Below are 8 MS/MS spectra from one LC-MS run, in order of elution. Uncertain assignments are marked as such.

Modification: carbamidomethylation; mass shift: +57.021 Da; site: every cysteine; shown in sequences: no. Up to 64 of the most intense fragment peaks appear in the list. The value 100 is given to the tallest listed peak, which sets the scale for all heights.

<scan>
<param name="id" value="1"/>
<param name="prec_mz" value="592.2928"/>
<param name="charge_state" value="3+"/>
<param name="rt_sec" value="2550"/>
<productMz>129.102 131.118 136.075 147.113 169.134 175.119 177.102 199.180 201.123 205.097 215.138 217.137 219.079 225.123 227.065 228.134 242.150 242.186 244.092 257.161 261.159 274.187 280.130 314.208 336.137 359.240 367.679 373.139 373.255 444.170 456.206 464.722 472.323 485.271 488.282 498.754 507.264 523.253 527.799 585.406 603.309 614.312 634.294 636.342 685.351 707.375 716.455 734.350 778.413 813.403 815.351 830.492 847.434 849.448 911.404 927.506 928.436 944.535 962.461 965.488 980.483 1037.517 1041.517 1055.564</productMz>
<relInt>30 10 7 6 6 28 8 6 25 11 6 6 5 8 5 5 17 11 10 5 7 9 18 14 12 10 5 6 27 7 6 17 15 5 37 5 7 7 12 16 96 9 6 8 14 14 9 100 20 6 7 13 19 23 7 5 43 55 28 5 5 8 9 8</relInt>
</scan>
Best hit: LKQDEAQDLMDDVVR (confident)
Peaks accounted for:
175.119 → y1
242.186 → b2
244.092 → int(QD)
257.161 → y2-NH3
274.187 → y2
367.679 → y6++
373.255 → y3
444.170 → int(QDEA)
456.206 → b8-NH3++
464.722 → b8++
485.271 → b4
488.282 → y4
603.309 → y5
614.312 → b5
685.351 → b6
734.350 → y6
813.403 → b7
847.434 → y7
911.404 → b8-NH3
928.436 → b8
962.461 → y8
1041.517 → b9

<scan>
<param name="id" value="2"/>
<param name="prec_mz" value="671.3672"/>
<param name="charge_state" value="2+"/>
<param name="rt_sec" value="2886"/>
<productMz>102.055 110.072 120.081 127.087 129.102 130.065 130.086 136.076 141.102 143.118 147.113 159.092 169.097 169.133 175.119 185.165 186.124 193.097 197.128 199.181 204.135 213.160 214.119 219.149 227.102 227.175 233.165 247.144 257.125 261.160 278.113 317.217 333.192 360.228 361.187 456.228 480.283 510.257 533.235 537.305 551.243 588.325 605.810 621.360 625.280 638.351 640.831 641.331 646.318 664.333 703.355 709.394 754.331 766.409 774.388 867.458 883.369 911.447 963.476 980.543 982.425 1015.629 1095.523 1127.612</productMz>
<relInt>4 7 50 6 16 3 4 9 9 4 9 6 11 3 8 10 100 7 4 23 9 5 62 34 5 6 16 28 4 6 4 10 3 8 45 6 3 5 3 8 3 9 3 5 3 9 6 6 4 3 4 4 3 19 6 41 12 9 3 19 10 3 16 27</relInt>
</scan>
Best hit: NVFITGATGYLGK as its M+1 isotope (confident)
Peaks accounted for:
120.081 → F immonium
129.102 → y1-H2O
130.086 → y1-NH3
136.076 → Y immonium
147.113 → y1
186.124 → a2
204.135 → y2
214.119 → b2
219.149 → int(VF-CO)
233.165 → int(FI-CO)
247.144 → int(VF)
261.160 → int(FI)
317.217 → y3
333.192 → a3
360.228 → int(VFI)
361.187 → b3
480.283 → y4
537.305 → y5
638.351 → y6
709.394 → y7
766.409 → y8
867.458 → y9
980.543 → y10
1127.612 → y11

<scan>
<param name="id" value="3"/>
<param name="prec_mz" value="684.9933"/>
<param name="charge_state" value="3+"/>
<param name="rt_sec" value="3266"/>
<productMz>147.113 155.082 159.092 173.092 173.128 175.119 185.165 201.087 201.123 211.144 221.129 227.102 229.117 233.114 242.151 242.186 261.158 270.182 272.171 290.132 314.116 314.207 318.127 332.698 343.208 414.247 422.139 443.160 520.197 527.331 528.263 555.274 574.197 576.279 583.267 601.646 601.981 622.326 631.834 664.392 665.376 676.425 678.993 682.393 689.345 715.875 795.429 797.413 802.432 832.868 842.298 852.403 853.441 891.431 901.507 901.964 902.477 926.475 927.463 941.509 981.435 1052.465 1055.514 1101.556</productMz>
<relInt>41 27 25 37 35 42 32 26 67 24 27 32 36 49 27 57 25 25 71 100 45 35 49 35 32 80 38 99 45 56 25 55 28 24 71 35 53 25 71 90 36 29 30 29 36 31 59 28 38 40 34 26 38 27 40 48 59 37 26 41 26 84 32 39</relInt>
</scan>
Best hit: EAASTTEDVPIVIGDQEIK plus a calcium ion in place of two protons (+37.947 Da), site not determined (possible)
Peaks accounted for:
147.113 → y1
173.092 → a2
201.087 → b2
242.186 → y2-H2O
678.993 → precursor-H2O+++
689.345 → y6
802.432 → y7
891.431 → y16++
901.507 → y8

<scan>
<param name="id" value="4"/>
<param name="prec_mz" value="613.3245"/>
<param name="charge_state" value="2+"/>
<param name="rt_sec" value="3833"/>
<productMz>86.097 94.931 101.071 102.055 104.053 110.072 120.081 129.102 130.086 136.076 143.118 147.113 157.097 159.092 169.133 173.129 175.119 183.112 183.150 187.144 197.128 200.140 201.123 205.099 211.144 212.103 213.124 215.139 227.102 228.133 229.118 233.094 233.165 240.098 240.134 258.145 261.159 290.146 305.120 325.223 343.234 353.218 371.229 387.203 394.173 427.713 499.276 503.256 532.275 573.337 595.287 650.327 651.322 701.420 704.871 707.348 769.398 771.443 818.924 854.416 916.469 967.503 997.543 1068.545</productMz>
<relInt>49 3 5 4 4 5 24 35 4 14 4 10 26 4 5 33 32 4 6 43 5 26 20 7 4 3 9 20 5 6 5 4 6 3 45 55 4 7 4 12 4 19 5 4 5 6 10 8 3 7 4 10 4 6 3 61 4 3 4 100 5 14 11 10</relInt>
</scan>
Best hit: GVTIFGFNVDR as its M+1 isotope (confident)
Peaks accounted for:
86.097 → L/I immonium
120.081 → F immonium
129.102 → a2
157.097 → b2
173.129 → int(VT-CO)
175.119 → y1
183.112 → int(VT-H2O)
187.144 → int(TI-CO)
197.128 → int(TI-H2O)
201.123 → int(VT)
205.099 → int(FG)
215.139 → int(TI)
233.165 → int(IF-CO)
240.134 → b3-H2O
258.145 → b3
261.159 → int(IF)
290.146 → y2
343.234 → a4
353.218 → b4-H2O
371.229 → b4
427.713 → y7++
503.256 → y4
650.327 → y5
707.348 → y6
854.416 → y7
967.503 → y8
1068.545 → y9

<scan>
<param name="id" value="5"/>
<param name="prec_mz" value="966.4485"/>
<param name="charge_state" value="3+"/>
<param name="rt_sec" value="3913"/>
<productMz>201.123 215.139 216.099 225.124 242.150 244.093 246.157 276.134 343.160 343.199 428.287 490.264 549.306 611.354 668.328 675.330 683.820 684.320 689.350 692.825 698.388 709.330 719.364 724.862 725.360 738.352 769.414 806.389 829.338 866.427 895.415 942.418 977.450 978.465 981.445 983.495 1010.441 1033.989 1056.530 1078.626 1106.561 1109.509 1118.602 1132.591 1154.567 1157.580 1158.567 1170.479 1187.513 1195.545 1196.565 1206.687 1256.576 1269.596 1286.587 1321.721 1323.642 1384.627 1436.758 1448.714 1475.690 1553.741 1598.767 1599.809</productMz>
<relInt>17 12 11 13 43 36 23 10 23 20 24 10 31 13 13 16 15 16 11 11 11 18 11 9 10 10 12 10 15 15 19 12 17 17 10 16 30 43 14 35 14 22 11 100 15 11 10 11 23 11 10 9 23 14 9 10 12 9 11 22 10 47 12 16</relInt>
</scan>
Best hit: NEVPPHIFAISDGAYVNMLTNHENQS (probable)
Peaks accounted for:
216.099 → a2
244.093 → b2
343.160 → b3
689.350 → b13++
724.862 → b14++
725.360 → b14++ M+1
769.414 → b7-H2O
806.389 → b15++
829.338 → y7
942.418 → y8
978.465 → b18++
1118.602 → b10
1170.479 → y10-NH3
1187.513 → y10
1269.596 → y23-NH3++
1286.587 → y11
1323.642 → b24-H2O++
1448.714 → b14

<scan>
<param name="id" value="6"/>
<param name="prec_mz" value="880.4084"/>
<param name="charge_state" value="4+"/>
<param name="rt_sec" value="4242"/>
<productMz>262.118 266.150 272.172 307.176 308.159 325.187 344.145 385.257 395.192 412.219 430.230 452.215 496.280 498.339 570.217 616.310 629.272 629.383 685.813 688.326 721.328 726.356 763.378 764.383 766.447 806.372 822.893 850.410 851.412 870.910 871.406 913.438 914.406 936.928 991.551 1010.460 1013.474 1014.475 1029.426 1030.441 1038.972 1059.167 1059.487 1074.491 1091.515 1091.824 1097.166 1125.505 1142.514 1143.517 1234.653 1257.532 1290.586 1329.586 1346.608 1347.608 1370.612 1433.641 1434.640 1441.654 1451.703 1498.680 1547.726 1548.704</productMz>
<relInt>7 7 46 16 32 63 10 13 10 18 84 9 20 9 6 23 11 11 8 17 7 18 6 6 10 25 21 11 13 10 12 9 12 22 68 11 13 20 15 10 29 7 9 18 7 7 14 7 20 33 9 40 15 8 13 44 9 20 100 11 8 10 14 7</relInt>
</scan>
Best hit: DLDTSRPQGGDDLAGFNFCGCGWPQHMLIPR as its M+1 isotope (probable)
Peaks accounted for:
262.118 → int(FN)
272.172 → y2
344.145 → b3
385.257 → y3
412.219 → y10+++
496.280 → y8++
498.339 → y4
570.217 → int(PQGGDD)
629.272 → b12++
629.383 → y5
685.813 → b13++
688.326 → b6
721.328 → b14++
726.356 → y12++
766.447 → y6
806.372 → y13++
913.438 → b8
936.928 → y15++
991.551 → y8
1010.460 → y16++
1038.972 → y17++
1074.491 → y18++
1097.166 → y29+++
1142.514 → b11
1143.517 → b11 M+1
1234.653 → y10
1257.532 → b12
1370.612 → b13
1441.654 → b14
1451.703 → y12
1498.680 → b15

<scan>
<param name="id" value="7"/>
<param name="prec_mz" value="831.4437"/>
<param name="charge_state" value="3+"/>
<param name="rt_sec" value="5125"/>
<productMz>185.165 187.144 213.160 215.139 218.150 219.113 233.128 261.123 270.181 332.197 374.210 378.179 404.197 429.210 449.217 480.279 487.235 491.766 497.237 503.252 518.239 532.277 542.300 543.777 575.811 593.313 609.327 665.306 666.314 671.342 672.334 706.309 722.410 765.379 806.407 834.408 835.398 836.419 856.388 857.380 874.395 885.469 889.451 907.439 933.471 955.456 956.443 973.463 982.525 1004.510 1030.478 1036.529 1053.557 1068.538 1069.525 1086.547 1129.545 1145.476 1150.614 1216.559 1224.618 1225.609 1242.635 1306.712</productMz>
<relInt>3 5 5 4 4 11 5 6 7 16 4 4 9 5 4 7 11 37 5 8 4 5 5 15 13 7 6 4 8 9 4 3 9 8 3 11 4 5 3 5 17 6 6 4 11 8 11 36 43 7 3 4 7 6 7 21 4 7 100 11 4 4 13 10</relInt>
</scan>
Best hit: GPINDFTEVIVGVPAPYLEYVAK as its M+1 isotope (confident)
Peaks accounted for:
185.165 → int(VI-CO)
213.160 → int(VI)
218.150 → y2
233.128 → int(PY-CO)
261.123 → int(PY)
270.181 → int(IVG)
374.210 → int(PYL)
429.210 → int(PAPY)
480.279 → y4
491.766 → y8++
497.237 → b5
503.252 → int(PYLE)
542.300 → int(PAPYL)
575.811 → y10++
609.327 → y5
666.314 → int(PYLEY)
671.342 → int(PAPYLE)
722.410 → y6
765.379 → int(PYLEYV)
856.388 → b8-H2O
874.395 → b8
885.469 → y7
955.456 → b9-H2O
956.443 → b9-NH3
973.463 → b9
982.525 → y8
1036.529 → y9-NH3
1053.557 → y9
1068.538 → b10-H2O
1069.525 → b10-NH3
1086.547 → b10
1150.614 → y10
1224.618 → b12-H2O
1225.609 → b12-NH3
1242.635 → b12
1306.712 → y12

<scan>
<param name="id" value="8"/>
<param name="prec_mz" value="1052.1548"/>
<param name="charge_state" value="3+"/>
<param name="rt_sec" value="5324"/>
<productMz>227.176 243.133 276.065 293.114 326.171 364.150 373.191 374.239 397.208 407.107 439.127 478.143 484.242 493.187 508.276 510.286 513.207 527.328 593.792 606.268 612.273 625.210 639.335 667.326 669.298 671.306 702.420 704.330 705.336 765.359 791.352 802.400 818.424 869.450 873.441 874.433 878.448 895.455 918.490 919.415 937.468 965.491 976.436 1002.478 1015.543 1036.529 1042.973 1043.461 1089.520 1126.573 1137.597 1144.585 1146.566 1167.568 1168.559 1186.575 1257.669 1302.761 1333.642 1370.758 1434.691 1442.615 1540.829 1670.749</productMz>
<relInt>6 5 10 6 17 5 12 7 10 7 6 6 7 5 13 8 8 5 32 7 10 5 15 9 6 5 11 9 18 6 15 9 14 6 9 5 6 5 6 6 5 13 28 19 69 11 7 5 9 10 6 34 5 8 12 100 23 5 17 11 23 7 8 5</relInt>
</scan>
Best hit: VICFGQLFAMCDYITFPLGQSGYSSYK as its M+2 isotope (confident)
Peaks accounted for:
276.065 → int(CD)
373.191 → b3
397.208 → y3
407.107 → int(MCD)
439.127 → int(CDY)
478.143 → int(AMCD)
484.242 → y4
493.187 → int(CFGQ)
593.792 → y11++
667.326 → y12++
704.330 → y6
705.336 → b6
791.352 → y7
818.424 → b7
919.415 → y8
965.491 → b8
976.436 → y9
1036.529 → b9
1089.520 → y10
1167.568 → b10
1168.559 → y11-H2O
1186.575 → y11
1333.642 → y12
1434.691 → y13
1442.615 → b12

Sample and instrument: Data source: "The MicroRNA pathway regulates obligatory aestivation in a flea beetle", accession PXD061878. Species: Psylliodes chrysocephalus. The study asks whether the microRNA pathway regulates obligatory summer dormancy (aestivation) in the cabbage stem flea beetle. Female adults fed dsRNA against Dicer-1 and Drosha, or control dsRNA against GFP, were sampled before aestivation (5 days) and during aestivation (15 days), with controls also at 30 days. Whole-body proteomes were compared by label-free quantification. Sample conditions: material: whole body, adult females (pool of 4). The enzyme used for digestion was trypsin. Tandem mass spectra were obtained on Q Exactive by means of HCD fragmentation.